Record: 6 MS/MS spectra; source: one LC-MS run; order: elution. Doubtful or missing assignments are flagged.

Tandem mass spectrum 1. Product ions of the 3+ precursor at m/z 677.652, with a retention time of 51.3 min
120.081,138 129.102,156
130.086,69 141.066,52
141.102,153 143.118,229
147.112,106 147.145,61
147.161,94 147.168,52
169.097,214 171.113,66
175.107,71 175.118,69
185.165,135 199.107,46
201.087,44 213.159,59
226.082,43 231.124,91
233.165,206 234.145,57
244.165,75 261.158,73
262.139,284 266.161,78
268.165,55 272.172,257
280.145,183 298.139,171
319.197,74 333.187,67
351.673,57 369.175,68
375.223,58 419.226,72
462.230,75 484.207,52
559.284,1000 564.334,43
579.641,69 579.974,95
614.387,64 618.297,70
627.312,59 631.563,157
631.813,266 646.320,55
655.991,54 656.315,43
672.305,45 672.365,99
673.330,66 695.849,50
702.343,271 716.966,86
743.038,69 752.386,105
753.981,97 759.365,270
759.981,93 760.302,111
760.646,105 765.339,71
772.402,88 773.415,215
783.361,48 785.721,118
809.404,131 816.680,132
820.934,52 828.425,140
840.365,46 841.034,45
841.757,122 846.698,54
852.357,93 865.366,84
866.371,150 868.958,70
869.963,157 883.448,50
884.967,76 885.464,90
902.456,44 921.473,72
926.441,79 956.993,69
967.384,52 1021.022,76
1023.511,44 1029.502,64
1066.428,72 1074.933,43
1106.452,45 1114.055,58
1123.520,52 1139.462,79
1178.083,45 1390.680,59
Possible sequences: no confident match

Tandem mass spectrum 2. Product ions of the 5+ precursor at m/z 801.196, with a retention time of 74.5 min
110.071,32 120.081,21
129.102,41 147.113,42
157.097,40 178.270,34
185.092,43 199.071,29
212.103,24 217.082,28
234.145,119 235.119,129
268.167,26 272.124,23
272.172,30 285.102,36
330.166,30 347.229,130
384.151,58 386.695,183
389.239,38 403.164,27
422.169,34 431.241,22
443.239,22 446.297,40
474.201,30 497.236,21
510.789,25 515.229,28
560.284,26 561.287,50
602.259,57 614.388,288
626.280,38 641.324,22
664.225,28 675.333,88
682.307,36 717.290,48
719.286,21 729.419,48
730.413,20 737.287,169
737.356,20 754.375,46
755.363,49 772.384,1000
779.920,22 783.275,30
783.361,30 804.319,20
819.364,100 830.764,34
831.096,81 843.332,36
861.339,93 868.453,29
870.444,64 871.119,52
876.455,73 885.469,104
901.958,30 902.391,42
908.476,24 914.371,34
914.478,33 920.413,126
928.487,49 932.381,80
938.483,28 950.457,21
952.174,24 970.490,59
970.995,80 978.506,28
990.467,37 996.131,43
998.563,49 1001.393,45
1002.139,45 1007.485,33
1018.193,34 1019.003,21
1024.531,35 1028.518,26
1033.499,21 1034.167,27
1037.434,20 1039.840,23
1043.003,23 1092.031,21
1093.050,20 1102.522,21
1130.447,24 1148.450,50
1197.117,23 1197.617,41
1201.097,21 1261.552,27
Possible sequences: {"HPPVESGDTPKDPAVISKSPSMAQDSGASELLPNGDLEK as its M+1 isotope": 0.90}
Fragment ions: 772.384 (y7); 386.695 (y7(2+)); 235.119 (b2); 920.413 (b9); 885.469 (y8); 819.364 (b8); 675.333 (y6); 384.151 (int. PNGD); 561.287 (y5); 755.363 (y7-NH3); 928.487 (b18(2+)); 998.563 (y9); 754.375 (y7-H2O); 185.092 (int. SP); 147.113 (y1); 129.102 (y1-H2O); 157.097 (int. SP-CO); 389.239 (y3); 626.280 (int. PNGDLE); 110.071 (immonium H); 330.166 (int. SEL); 199.071 (int. ES-H2O); 515.229 (int. PSMAQ); 217.082 (int. ES); 403.164 (int. SPSM); 268.167 (int. PAV); 560.284 (b5); 212.103 (int. PN); 272.124 (int. SPS); 431.241 (b4); 443.239 (y8(2+)); 497.236 (int. PNGDL)

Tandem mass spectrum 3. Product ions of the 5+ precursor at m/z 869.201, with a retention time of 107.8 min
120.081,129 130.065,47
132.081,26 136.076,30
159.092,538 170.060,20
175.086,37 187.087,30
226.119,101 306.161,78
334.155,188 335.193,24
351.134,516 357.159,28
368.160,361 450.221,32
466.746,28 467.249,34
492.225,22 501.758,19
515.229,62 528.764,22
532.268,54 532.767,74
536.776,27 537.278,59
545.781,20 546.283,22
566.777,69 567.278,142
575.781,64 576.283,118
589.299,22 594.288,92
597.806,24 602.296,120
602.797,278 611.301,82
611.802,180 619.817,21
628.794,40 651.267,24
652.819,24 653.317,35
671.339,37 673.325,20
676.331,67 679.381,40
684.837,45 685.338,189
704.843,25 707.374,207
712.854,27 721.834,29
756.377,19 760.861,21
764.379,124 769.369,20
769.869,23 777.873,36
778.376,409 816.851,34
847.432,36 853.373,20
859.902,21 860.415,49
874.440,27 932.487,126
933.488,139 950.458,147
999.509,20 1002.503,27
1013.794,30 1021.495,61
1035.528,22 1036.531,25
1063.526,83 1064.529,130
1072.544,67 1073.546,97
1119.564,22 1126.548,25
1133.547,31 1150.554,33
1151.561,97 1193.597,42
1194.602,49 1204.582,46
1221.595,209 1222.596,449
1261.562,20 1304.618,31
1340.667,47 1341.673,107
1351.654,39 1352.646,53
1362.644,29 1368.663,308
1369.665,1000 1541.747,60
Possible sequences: unidentified

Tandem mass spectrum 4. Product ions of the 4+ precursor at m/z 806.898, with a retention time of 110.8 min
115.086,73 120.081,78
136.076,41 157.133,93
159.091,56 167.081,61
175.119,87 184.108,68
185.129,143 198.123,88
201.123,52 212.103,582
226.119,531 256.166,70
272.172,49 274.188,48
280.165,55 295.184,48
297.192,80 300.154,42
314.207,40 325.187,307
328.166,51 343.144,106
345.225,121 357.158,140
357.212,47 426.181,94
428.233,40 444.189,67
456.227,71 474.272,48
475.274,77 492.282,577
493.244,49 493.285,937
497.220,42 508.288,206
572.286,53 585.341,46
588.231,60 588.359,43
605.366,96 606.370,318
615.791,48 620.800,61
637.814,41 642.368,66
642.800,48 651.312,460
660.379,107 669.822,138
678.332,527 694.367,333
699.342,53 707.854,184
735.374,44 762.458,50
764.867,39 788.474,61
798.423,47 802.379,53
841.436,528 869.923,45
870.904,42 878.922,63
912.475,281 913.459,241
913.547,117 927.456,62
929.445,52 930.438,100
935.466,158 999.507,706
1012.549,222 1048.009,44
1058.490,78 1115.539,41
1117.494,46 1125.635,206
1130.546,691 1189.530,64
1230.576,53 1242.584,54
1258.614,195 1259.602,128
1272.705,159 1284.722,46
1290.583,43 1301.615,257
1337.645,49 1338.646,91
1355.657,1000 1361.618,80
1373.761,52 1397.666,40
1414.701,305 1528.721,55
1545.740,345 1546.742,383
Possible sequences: {"IAATMENAQK[Carbamidomethyl]GEIMPNIPQMSAFWYAVR": 0.45, "IAATMENAQKGE[Carbamidomethyl]IMPNIPQMSAFWYAVR": 0.25}
Same sequence; the site is what is uncertain.
Fragment ions for the first candidate: 1355.657 (y11); 999.507 (y8); 1130.546 (y9); 212.103 (int. PN); 226.119 (int. PQ); 841.436 (y6); 678.332 (y11(2+)); 651.312 (b12(2+)); 1546.742 (b14 13C); 1545.740 (b14); 694.367 (y5); 325.187 (int. PNI); 1414.701 (b13); 912.475 (y7); 1301.615 (b12); 508.288 (y4); 1258.614 (y10); 707.854 (b13(2+)); 935.466 (b17(2+)); 185.129 (b2); 357.158 (int. PQM); 669.822 (y11-NH3(2+)); 345.225 (y3); 343.144 (int. MPN); 930.438 (b9); 157.133 (a2); 198.123 (int. PQ-CO); 175.119 (y1); 120.081 (immonium F); 456.227 (int. IMPN); 256.166 (b3); 184.108 (int. PN-CO); 444.189 (int. PQMS); 878.922 (b16(2+)); 620.800 (y10-H2O(2+)); 159.091 (immonium W); 1528.721 (b14-NH3); 802.379 (b8); 699.342 (b13-NH3(2+)); 1337.645 (y11-H2O); 274.188 (y2); 642.800 (b12-NH3(2+)); 357.212 (b4); 869.923 (b16-H2O(2+)); 497.220 (int. FWY); 300.154 (int. GEI); 136.076 (immonium Y); 1397.666 (b13-NH3); 764.867 (b14-NH3(2+))

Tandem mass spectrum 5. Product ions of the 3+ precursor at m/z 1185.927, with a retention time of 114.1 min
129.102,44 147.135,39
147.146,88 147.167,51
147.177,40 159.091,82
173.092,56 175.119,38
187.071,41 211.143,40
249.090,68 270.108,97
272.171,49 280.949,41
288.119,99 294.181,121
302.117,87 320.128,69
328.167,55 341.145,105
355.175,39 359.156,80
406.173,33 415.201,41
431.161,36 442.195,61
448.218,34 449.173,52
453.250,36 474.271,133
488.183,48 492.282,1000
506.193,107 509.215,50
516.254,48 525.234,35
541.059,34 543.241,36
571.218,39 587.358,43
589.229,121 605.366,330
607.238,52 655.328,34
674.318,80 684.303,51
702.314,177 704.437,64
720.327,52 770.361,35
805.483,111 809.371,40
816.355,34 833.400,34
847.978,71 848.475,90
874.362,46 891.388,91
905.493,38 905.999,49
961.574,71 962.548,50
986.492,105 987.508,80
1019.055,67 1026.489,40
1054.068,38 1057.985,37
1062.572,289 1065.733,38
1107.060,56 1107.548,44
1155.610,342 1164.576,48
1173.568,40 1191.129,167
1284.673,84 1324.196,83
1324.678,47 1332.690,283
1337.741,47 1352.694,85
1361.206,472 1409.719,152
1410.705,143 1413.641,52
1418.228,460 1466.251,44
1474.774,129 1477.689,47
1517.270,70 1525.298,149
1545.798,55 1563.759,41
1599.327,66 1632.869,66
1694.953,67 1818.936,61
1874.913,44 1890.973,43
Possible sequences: {"GETAM[Oxidation]TINGPWAWSNIDTSK[Trimethyl]VNYGVTVLPTFK": 0.85}
Fragment ions: 492.282 (y4); 605.366 (y5); 702.314 (b7-H2O); 1409.719 (y25-H2O(2+)); 474.271 (y4-H2O); 589.229 (b6-H2O); 294.181 (y2); 805.483 (y7); 506.193 (b5); 341.145 (b4-H2O); 288.119 (b3); 270.108 (b3-H2O); 891.388 (b9); 302.117 (int. TAM[Oxidation]-H2O); 1352.694 (y24-H2O(2+)); 1284.673 (y22(2+)); 1324.196 (y23-H2O(2+)); 159.091 (immonium W); 359.156 (b4); 961.574 (y9); 1517.270 (y27-NH3(2+)); 320.128 (int. TAM[Oxidation]); 249.090 (int. M[Oxidation]T); 1599.327 (y28(2+)); 704.437 (y6); 442.195 (b5-CH4SO); 173.092 (int. TA); 720.327 (b7); 1413.641 (b13-H2O); 607.238 (b6); 449.173 (int. ETAM[Oxidation]); 962.548 (y17(2+)); 905.999 (y16(2+)); 488.183 (b5-H2O); 1324.678 (y23-NH3(2+)); 1337.741 (y12); 874.362 (b9-NH3); 129.102 (y1-H2O); 587.358 (y5-H2O); 187.071 (b2); 211.143 (int. LP); 355.175 (int. PWA); 1054.068 (y19-H2O(2+)); 543.241 (b6-CH4SO); 816.355 (b8-H2O)

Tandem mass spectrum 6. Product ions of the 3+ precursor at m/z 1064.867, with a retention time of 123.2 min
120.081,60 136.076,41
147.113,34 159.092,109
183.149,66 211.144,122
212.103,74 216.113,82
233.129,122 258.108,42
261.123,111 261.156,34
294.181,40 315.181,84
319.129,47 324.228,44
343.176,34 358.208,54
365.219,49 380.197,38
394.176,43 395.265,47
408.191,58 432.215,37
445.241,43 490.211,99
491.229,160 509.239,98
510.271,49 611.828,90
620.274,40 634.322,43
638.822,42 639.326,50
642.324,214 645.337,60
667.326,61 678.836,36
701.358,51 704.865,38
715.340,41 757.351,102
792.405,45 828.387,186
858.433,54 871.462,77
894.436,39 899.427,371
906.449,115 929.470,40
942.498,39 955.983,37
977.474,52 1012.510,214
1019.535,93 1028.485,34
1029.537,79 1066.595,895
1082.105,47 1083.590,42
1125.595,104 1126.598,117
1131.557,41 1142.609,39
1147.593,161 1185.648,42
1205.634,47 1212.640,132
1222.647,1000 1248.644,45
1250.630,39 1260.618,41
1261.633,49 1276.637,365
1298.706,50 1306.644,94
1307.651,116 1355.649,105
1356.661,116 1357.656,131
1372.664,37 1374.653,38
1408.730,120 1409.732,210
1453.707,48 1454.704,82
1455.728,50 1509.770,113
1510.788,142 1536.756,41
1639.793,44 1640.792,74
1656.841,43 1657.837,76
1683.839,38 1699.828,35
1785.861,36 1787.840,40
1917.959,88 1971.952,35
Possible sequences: {"GK[Carbamidomethyl]SALMFNLQEPYFTWPLIAADGGYAFK": 0.50, "GKSALM[Carbamidomethyl]FNLQEPYFTWPLIAADGGYAFK": 0.15, "[Carbamidomethyl]-GKSALMFNLQEPYFTWPLIAADGGYAFK": 0.05}
Same sequence; the site is what is uncertain.
Fragment ions for the first candidate: 1222.647 (y12); 899.427 (y9); 1276.637 (b11); 642.324 (y6); 1012.510 (y10); 828.387 (y8); 1147.593 (b10); 1357.656 (b12-NH3 13C); 211.144 (int. PL); 233.129 (int. PY-CO); 1408.730 (y13); 1126.598 (y11 13C); 1356.661 (b12-NH3); 906.449 (b8); 1509.770 (y14); 261.123 (int. PY); 159.092 (immonium W); 1125.595 (y11); 757.351 (y7); 509.239 (int. PYFT); 1019.535 (b9); 611.828 (y12(2+)); 1657.837 (y15 13C); 183.149 (int. PL-CO); 645.337 (b6); 120.081 (immonium F); 408.191 (int. PYF); 639.326 (b11(2+) 13C); 510.271 (b9(2+)); 365.219 (y3); 395.265 (int. PLIA); 792.405 (b7); 1248.644 (a11); 324.228 (int. PLI); 1656.841 (y15); 638.822 (b11(2+)); 258.108 (int. QE); 1536.756 (b13); 136.076 (immonium Y); 294.181 (y2); 704.865 (y13(2+)); 678.836 (b12-NH3(2+)); 147.113 (y1)

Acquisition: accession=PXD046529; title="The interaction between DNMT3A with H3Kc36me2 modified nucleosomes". Sampled organism(s): Homo sapiens. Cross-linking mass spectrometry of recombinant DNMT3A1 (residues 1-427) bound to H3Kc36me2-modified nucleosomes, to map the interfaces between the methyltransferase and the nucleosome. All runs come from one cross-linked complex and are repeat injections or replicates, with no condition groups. DNMT3A1(1-427):H3Kc36me2 nucleosome complex cross-linked with EDC/sulfo-NHS, high-MW SDS-PAGE bands excised, trypsin digested, StageTip desalted; EASY-Spray 50 cm C18 nanoLC, Orbitrap Fusion Lumos, DDA, HCD, high/high acquisition. Experimental condition: material: recombinant DNMT3A1 (1-427) in complex with H3Kc36me2 nucleosomes; treatment: EDC/sulfo-NHS cross-linking; extract: gel bands above DNMT3A1 1-427, tryptic digest. Peptides were produced with trypsin as the protease. For these measurements the instrument was Orbitrap Fusion Lumos.